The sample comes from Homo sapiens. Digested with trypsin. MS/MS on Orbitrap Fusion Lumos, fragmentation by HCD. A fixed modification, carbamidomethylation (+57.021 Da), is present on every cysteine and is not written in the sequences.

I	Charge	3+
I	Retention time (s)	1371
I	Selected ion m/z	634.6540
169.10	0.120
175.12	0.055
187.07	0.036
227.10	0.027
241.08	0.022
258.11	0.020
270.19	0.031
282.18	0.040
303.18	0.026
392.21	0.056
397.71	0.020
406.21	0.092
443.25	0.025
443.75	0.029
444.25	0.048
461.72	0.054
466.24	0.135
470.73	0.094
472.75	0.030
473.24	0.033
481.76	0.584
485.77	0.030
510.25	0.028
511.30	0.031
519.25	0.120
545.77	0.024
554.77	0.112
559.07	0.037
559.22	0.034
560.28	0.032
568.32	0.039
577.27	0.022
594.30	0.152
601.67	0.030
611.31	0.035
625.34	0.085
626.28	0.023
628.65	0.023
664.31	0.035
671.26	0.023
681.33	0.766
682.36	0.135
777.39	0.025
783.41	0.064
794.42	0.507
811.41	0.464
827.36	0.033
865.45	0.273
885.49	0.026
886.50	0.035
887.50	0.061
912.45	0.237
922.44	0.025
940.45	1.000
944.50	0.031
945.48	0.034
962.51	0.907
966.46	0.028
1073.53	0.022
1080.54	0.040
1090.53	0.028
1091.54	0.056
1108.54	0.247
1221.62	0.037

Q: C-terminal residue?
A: The residue is arginine (R).

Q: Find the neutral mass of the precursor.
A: Neutral mass: 1900.940 Da; formula: (m/z − 1.00728) × 3.

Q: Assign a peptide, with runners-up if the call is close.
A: {"LRGPSGGGEEPALSQYQR": 0.99}

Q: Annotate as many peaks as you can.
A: y1 = 175.12; y2 = 303.18; y3 = 466.24; y4 = 594.30; y5 = 681.33; y6 = 794.42; y6++ = 397.71; y7 = 865.45; y8 = 962.51; y8++ = 481.76; y9 = 1091.54; b2 = 270.19; b5 = 511.30; b6 = 568.32; b7 = 625.34; b8 = 682.36; b9 = 811.41; b9++ = 406.21; b10 = 940.45; b10++ = 470.73; b11++ = 519.25; b12 = 1108.54; b12++ = 554.77; b13 = 1221.62; b13++ = 611.31; y4-NH3 = 577.27; y5-NH3 = 664.31; y6-NH3 = 777.39; y8-H2O = 944.50; y8-NH3 = 945.48; y8-H2O++ = 472.75; y8-NH3++ = 473.24; y9-H2O = 1073.53; b10-H2O = 922.44; b10-H2O++ = 461.72; b11-H2O++ = 510.25; b12-H2O = 1090.53; b12-H2O++ = 545.77; a9 = 783.41; a10 = 912.45; a12 = 1080.54; p-H2O+++ = 628.65; int. PA = 169.10; int. GE = 187.07; int. EP = 227.10; int. PAL = 282.18

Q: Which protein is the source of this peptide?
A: Nuclear pore complex protein Nup88 (NUP88, Q99567), residues 83 to 100.

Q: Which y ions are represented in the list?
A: y1, y2, y3, y4, y5, y6, y7, y8 and y9.

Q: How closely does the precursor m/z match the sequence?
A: The mass error is +0.5 ppm, as the calculated m/z is 634.6537.

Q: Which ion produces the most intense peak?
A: You are looking at b10 at m/z 940.45, which corresponds to the first 10 residues (LRGPSGGGEE), charge 1+.